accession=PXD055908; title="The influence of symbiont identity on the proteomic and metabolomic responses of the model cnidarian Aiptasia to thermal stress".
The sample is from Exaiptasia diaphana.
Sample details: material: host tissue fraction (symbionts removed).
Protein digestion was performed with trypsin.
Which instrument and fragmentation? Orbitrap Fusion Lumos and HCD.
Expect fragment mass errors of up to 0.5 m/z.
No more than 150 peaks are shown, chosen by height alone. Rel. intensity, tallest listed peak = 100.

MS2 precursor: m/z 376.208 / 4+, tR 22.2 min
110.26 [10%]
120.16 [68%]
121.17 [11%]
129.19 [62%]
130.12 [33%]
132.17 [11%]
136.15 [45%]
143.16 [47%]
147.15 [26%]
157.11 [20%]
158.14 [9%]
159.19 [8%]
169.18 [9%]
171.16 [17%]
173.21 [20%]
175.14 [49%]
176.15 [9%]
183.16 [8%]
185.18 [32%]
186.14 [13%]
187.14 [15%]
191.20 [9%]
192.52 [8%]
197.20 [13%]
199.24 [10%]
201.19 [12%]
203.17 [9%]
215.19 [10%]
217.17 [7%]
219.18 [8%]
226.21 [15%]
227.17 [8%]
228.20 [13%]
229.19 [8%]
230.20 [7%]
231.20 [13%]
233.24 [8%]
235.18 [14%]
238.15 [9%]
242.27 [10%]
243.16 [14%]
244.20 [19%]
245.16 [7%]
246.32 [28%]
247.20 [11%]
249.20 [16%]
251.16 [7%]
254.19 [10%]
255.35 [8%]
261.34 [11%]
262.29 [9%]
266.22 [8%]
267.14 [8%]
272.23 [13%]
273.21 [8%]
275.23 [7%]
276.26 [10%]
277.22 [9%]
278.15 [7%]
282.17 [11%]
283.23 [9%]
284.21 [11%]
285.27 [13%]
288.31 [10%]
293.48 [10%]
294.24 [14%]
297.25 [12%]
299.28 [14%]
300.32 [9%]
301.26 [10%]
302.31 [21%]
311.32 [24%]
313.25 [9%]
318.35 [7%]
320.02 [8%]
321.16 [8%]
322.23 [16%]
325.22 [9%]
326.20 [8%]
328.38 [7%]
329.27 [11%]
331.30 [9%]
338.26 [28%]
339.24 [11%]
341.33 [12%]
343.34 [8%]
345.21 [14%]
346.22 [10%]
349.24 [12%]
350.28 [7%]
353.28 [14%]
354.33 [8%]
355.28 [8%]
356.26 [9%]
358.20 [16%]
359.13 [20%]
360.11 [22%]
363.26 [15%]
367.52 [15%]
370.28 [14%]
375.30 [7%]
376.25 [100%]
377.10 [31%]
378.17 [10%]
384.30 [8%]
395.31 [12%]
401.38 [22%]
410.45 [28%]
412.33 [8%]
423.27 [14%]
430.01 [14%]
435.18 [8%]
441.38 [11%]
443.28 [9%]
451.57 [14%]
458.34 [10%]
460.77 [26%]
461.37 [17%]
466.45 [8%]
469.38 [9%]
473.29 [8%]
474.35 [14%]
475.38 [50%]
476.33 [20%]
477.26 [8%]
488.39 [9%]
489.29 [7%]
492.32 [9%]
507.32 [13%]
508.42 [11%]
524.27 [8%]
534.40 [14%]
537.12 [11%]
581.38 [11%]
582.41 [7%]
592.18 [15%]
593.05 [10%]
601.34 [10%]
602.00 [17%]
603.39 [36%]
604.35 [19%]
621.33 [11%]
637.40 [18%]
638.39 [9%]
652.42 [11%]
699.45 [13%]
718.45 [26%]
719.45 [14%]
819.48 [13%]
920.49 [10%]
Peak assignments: imm. Y (136.15), y1 (175.14), b2 (185.18), b3-H2O (266.22), b3 (284.21), y4^2+ (302.31), y2 (338.26), y6^2+ (410.45), b4 (412.33), y7^2+ (460.77), b5 (469.38), y3 (475.38), y3 13C (476.33), y4 (603.39), y5 (718.45), y5 13C (719.45), y6 (819.48), y7 (920.49)
Interpretation: LAVQGLTTDKHYR 99%
Calculated mass: 1500.8049 Da
Matched intensity: 19%
Backbone bonds with an ion: 11 of 12
Protein: Uncharacterized protein (A0A913XQA7)
Position in protein: 1169-1181
Residues whose order the peaks leave open: L1-A2